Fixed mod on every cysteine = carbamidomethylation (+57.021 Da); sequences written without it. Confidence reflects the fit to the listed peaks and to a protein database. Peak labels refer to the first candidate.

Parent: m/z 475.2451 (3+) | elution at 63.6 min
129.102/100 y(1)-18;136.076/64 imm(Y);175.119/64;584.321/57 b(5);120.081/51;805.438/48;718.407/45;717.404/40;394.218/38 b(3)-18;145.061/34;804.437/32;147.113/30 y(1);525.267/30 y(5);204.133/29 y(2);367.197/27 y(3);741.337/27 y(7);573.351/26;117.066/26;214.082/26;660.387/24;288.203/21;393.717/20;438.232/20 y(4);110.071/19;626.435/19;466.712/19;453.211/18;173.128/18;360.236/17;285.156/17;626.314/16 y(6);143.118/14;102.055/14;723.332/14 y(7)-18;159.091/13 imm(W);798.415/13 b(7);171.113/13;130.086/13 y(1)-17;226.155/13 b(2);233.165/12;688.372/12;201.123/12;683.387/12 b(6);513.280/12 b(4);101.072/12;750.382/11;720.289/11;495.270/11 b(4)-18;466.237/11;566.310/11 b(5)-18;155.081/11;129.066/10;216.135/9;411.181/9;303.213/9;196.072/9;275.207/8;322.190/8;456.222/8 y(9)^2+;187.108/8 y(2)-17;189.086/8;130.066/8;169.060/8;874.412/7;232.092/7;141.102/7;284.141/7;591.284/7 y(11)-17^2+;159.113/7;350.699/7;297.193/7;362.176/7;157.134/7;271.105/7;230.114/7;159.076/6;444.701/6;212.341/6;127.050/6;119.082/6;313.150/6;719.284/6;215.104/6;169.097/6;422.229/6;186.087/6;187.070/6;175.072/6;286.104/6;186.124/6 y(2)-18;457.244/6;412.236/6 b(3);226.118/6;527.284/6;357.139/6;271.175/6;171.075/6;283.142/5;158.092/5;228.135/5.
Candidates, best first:
- KPWTAVDTSAYGK, probability 99%
Modified residues: none
Chemical formula: C65H98N16O20
Calculated mass: 1422.7143 Da
Mass error: -0.6 ppm
Order taken from the database: K1-P2

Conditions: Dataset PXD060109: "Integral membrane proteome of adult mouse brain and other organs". The sample was sourced from Mus musculus. Conditions of this sample: genotype: wild type; material: intestine; extract: integral membrane fraction (carbonate-extracted); time: adult. The digest was prepared with trypsin.